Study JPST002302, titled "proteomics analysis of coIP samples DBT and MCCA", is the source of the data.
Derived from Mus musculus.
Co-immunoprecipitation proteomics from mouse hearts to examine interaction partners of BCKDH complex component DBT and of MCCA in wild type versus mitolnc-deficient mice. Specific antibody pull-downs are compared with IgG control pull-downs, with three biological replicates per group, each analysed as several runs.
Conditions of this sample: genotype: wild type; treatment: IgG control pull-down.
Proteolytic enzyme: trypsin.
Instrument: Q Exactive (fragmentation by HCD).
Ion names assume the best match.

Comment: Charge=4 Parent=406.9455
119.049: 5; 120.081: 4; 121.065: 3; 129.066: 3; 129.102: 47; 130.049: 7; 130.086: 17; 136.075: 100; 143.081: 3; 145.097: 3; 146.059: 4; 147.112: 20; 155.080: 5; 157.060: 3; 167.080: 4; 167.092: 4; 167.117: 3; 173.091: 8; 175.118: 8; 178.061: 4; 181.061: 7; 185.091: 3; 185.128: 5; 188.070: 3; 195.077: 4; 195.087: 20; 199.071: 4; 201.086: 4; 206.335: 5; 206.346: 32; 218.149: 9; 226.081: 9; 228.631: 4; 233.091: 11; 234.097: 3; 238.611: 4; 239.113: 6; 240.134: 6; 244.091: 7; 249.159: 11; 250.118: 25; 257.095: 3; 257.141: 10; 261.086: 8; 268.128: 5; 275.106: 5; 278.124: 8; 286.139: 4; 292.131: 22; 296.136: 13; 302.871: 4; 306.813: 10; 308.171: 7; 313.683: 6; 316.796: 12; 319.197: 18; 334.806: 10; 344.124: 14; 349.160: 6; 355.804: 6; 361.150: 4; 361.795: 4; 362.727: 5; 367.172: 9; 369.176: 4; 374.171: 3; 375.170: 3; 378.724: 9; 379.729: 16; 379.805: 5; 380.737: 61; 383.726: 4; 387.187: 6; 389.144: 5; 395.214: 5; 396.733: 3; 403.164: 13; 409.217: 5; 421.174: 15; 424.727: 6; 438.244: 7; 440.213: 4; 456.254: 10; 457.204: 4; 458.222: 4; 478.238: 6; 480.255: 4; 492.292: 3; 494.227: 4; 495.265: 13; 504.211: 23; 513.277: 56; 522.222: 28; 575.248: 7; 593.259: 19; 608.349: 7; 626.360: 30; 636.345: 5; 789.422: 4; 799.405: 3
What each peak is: 147.112 y1, 218.149 y2, 319.197 y3, 456.254 y4, 228.631 y4^2, 513.277 y5, 257.141 y5^2, 626.360 y6, 313.683 y6^2, 789.422 y7, 395.214 y7^2, 292.131 b2, 421.174 b3, 522.222 b4, 593.259 b5, 129.102 y1-18, 130.086 y1-17, 438.244 y4-18, 495.265 y5-18, 608.349 y6-18, 275.106 b2-17, 403.164 b3-18, 504.211 b4-18, 575.248 b5-18, 494.227 a4, 145.097 internal TA-28, 155.080 internal TA-18, 167.092 internal GH-28, 173.091 internal TA, 195.087 internal GH, 201.086 internal AE, 226.081 internal EN-18, 239.113 internal HT, 244.091 internal EN, 278.124 internal GHT-18, 296.136 internal GHT, 308.171 internal LGH, 367.172 internal GHTA, 409.217 internal LGHT, 136.075 imm(Y)
Proposed peptide: M[+31.9898]KETAENYLGHTAK (confidence 90%)
Modifications: dioxidation on M1 | Molecular formula: C68H109N19O25S | Theoretical neutral mass: 1623.7563 Da | Bonds covered: 11 of 13 | Protein match: Stress-70 protein, mitochondrial (Hspa9, P38647) | Species: Mus musculus | Measured neutral mass: 1623.753 Da | Residues whose order the peaks leave open: M1-K2, E6-N7